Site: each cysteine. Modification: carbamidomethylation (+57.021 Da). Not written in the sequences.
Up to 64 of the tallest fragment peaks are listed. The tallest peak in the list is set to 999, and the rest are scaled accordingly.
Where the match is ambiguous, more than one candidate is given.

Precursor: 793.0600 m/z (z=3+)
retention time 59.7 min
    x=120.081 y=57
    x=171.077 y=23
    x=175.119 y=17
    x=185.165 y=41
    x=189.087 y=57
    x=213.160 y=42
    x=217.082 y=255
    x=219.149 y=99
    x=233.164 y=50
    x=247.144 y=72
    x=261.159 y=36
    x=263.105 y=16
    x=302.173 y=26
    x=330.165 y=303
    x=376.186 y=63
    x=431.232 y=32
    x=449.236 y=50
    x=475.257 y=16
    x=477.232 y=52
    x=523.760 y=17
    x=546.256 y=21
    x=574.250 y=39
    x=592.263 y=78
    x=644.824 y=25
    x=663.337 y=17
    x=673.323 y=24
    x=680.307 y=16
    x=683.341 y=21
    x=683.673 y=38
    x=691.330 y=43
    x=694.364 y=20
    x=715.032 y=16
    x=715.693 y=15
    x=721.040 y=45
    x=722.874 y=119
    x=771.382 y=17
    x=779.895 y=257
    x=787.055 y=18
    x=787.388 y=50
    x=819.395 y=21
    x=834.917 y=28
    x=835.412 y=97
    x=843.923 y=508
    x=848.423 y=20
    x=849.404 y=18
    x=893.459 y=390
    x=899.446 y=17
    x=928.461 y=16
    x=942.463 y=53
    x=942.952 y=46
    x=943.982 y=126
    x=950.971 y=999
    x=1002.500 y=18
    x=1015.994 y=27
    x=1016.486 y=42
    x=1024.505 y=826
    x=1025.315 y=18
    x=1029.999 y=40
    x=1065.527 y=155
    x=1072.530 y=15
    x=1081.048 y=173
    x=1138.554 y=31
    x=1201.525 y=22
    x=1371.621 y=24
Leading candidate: TDLFDVQNGVEISQEEIERR 0.99
Theoretical neutral mass: 2376.1557 Da | Bonds covered: 12 of 19 | Protein match: Pre-mRNA-splicing factor sap114 (sap114, O13900) | Protein positions: 444-463 | Taxon: Schizosaccharomyces pombe | Precursor neutral mass: 2376.158 Da | Order not fixed by the main ion series: E11-I12, S13-R19
Annotation: 950.97 = y16++, 1024.51 = y17++, 843.92 = y14++, 893.46 = y15++, 330.17 = b3+, 779.90 = y13++, 217.08 = b2+, 1081.05 = y18++, 722.87 = y12++, 835.41 = y14-NH3++, 592.26 = b5+, 376.19 = DLF internal, 120.08 = imm. F, 189.09 = a2+, 942.46 = y7-NH3+, 477.23 = b4+, 449.24 = a4+, 787.39 = prec-NH3+++, 233.16 = LF-CO internal, 691.33 = b6+, 574.25 = b5-H2O+, 683.67 = y17+++ isotope, 261.16 = LF internal, 1138.55 = y19++, 834.92 = y14-H2O++, 1015.99 = y17-NH3++, 302.17 = a3+, 644.82 = y10++, 673.32 = b6-H2O+, 683.34 = y17+++, 819.40 = b7+, 694.36 = y11++, 787.06 = prec-H2O+++, 523.76 = y8++, 771.38 = y13-NH3++, 663.34 = a6+, 175.12 = y1+, 263.11 = FD internal, 475.26 = LFDV internal, 1072.53 = y18-NH3++

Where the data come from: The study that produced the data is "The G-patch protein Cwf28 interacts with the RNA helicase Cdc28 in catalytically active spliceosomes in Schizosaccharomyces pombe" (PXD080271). The sample material stems from Schizosaccharomyces pombe. Proteolysis was carried out with trypsin. How were the spectra acquired? On LTQ Orbitrap Elite, using HCD.